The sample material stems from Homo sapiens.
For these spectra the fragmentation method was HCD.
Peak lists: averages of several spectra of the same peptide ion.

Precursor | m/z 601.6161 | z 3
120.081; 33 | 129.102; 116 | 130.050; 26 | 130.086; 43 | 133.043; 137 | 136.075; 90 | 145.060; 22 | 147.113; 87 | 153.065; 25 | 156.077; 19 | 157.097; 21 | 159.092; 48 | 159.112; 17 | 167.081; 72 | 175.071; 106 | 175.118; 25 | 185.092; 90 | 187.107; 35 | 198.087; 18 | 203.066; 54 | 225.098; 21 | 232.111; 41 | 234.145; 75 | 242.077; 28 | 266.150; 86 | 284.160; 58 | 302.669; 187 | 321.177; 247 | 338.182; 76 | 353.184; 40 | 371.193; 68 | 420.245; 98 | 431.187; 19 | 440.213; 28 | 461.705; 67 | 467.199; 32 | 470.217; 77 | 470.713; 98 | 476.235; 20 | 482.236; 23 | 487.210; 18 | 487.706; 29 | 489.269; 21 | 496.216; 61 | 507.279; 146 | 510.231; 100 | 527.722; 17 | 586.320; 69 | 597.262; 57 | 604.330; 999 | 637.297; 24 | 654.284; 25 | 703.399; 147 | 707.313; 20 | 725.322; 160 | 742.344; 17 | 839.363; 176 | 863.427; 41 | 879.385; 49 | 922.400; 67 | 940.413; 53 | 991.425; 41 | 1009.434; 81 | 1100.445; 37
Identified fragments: 604.330 is y6; 321.177 is y3; 302.669 is y6^2+; 839.363 is b9; 725.322 is b8; 703.399 is y7; 507.279 is y5; 133.043 is imm C(cam); 129.102 is y1-H2O; 175.071 is a2; 510.231 is b5; 470.713 is b10^2+; 420.245 is y4; 185.092 is int PS; 147.113 is y1; 266.150 is int VPS-H2O; 338.182 is int IHS; 234.145 is y2; 167.081 is int PS-H2O; 586.320 is y6-H2O; 371.193 is int PSVS; 922.400 is b10-H2O; 461.705 is b10-H2O^2+; 284.160 is int VPS; 597.262 is b6; 203.066 is b2; 940.413 is b10; 130.086 is y1-NH3; 863.427 is y8; 1100.445 is b11; 187.107 is int SV; 242.077 is b3-H2O; 654.284 is b7; 482.236 is a5; 145.060 is int SG; 225.098 is int HS; 157.097 is int PS-CO; 489.269 is y5-H2O; 707.313 is b8-H2O; 159.112 is int SV-CO
Sequence: DSGIHSGANTC(+57.02)VPSVSSK
Reliability: very strong, 99%
Lower-ranked matches: n/a
Protein's organism: Homo sapiens
Order taken from the database: D1-S2, G3-H5